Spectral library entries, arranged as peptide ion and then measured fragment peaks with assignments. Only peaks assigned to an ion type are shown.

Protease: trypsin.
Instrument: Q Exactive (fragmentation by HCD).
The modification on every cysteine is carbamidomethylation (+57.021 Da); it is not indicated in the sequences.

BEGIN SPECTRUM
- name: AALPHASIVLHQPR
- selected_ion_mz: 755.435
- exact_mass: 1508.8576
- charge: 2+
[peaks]
175.118=21.4 y1
272.171=11.2 y2
400.228=7.8 y3
487.298=6.8 b10++
490.278=5.1 b5
537.287=7.8 y4
561.313=9.3 b6
579.331=16.4 y10++
618.848=5.5 y11-H2O++
627.854=100.0 y11++
650.372=7.5 y5
684.399=9.0 y12++
749.439=10.2 y6
949.553=20.9 y8
1020.594=19.2 y9
1157.653=8.2 y10
1254.704=13.3 y11
END SPECTRUM
Assignment confidence: 99%

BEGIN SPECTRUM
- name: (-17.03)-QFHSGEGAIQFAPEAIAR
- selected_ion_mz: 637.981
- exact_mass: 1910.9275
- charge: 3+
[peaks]
157.133=8.2 internal AI-CO
175.118=21.3 y1
185.128=6.0 internal AI
199.107=5.1 internal PE-CO
227.102=4.1 internal PE
242.149=13.9 internal IQ
328.688=23.8 y6++
396.165=4.6 b3
399.165=4.9 b8++
430.276=12.9 y4
455.703=6.5 b9++
492.765=5.1 y9-H2O++
559.318=7.7 y5
656.370=100.0 y6
669.259=6.6 b6
726.280=17.9 b7
727.410=24.0 y7
749.879=6.9 y15-H2O++
750.373=8.3 y15-NH3++
769.318=5.9 a8
797.316=73.3 b8
874.475=34.5 y8
882.411=5.3 a9
910.402=25.1 b9
1002.536=9.6 y9
1038.459=34.4 b10
END SPECTRUM
Assignment confidence: 99%

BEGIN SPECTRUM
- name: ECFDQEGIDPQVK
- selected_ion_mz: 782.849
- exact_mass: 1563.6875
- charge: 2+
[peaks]
120.081=24.7 imm(F)
129.102=6.9 y1-H2O
130.086=5.2 y1-NH3
143.118=3.9 internal GI-CO
147.112=11.5 y1
171.112=4.6 internal GI
226.118=11.4 internal PQ
246.180=8.0 y2
258.108=5.4 internal QE
262.083=4.8 a2
263.101=5.8 internal FD
272.069=33.3 b2-H2O
286.138=2.9 internal GID
290.079=25.7 b2
325.185=7.3 internal PQV
391.159=6.9 internal FDQ
419.136=11.6 b3-H2O
437.148=2.9 b3
471.290=100.0 y4
520.200=2.9 internal FDQE
534.162=13.9 b4-H2O
551.188=5.8 internal CFDQ
586.317=26.8 y5
662.216=4.8 b5-H2O
680.225=3.9 b5
699.405=6.1 y6
756.421=45.8 y7
791.263=9.0 b6-H2O
792.250=4.2 b6-NH3
809.273=4.0 b6
848.286=3.7 b7-H2O
867.453=5.5 y8-H2O
885.463=26.3 y8
996.499=9.6 y9-NH3
1013.522=9.1 y9
1128.547=17.2 y10
1275.615=16.9 y11
END SPECTRUM
Assignment confidence: 99%

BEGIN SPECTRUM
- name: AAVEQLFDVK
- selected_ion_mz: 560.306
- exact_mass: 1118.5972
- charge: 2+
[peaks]
84.045=3.3 imm(E-H2O)
84.081=2.7 imm(K-NH3)
86.097=19.9 imm(L/I)
101.071=7.7 imm(Q)
102.055=3.3 imm(E)
115.086=65.3 a2
120.080=9.1 imm(F)
129.102=9.2 y1-H2O
130.086=8.7 y1-NH3
143.081=69.4 b2
143.117=14.1 internal AV-CO
147.112=32.7 y1
171.113=10.6 internal AV
201.123=33.1 internal VE-CO
214.155=2.5 a3
228.169=2.8 y2-H2O
229.118=36.0 internal VE
240.097=7.3 internal EQ-H2O
242.149=41.8 b3
246.180=55.2 y2
258.108=10.4 internal EQ
261.156=2.3 internal LF
300.153=2.8 internal AVE
343.195=5.9 y3-H2O
353.180=11.2 b4-H2O
357.176=12.6 internal VEQ
361.206=25.8 y3
371.190=13.4 b4
376.182=10.2 internal LFD
470.257=2.8 internal VEQL
489.263=8.4 y8++
499.249=2.8 b5
504.244=9.1 internal QLFD
508.274=38.5 y4
612.326=3.0 b6
621.357=42.5 y5
731.401=10.1 y6-H2O
732.387=26.9 y6-NH3
749.417=52.8 y6
860.448=20.3 y7-H2O
861.437=8.9 y7-NH3
878.458=100.0 y7
977.522=47.5 y8
END SPECTRUM
Assignment confidence: 99%